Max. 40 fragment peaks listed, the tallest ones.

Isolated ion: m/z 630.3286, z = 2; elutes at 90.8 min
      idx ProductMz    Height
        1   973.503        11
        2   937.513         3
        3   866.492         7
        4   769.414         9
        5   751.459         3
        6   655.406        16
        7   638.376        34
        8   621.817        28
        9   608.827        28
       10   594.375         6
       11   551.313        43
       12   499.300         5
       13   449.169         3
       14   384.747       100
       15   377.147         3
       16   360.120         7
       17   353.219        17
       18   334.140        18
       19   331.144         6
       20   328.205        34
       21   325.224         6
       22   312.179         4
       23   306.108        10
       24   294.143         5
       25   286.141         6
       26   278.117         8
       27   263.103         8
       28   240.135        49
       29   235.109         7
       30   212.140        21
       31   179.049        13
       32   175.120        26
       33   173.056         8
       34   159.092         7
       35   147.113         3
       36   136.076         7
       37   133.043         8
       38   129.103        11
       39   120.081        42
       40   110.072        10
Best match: [Carbamyl]-DFADIPNLRR (likely)
Observed mass: 1258.643 Da
Peak identities: 120.081 imm F, 175.120 y1, 278.117 a2, 306.108 b2, 328.205 y5++, 334.140 int. FAD, 377.147 b3, 384.747 y6++, 551.313 y9++, 621.817 precursor-NH3++, 638.376 y5-NH3, 655.406 y5, 751.459 y6-NH3, 866.492 y7-NH3

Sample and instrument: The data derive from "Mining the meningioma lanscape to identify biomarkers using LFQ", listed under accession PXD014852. The specimen is from Homo sapiens. Conditions of this sample: material: brain tumor tissue; clinical group: meningioma. Peptides were produced with trypsin as the protease. Fragment spectra were generated by HCD and measured on Q Exactive.